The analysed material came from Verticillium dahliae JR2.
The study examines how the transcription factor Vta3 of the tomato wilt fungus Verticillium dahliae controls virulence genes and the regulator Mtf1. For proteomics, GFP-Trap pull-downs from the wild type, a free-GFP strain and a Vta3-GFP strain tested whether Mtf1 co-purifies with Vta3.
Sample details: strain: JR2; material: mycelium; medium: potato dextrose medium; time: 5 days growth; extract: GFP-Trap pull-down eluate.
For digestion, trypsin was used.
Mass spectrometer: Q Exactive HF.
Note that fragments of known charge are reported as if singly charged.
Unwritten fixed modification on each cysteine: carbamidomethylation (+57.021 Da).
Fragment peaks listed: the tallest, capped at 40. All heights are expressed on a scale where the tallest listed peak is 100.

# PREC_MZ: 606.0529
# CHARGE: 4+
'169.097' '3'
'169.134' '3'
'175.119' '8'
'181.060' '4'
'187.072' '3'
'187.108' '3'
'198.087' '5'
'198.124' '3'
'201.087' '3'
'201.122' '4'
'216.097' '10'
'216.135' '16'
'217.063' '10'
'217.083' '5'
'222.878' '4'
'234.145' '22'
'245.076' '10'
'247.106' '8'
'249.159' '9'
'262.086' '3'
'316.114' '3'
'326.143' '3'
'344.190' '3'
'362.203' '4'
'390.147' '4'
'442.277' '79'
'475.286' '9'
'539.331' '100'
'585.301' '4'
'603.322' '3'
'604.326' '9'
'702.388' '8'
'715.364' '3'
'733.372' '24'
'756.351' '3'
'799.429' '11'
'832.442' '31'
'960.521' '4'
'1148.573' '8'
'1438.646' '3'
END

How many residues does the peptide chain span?
A total of 21 residues.

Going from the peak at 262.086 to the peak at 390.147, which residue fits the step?
Between the peaks lies a gap of 128.061, matching glutamine (Q), for which the residue mass is 128.059.

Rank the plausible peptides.
1) M[Oxidation]NQLRLEADEASSKVEELQSK (confident)

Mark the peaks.
234.145 y2, 362.203 y3, 475.286 y4, 604.326 y5, 733.372 y6, 832.442 y7, 603.322 y11(2+), 262.086 b2, 390.147 b3, 216.135 y2-H2O, 344.190 y3-H2O, 715.364 y6-H2O, 198.087 b2-CH4SO, 326.143 b3-CH4SO, 316.114 int. EAD

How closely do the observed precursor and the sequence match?
Taking 606.0536 as the calculated m/z, the error equals -1.2 ppm.

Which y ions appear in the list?
y2, y3, y4, y5, y6, y7 and y11.

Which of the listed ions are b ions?
b2 and b3.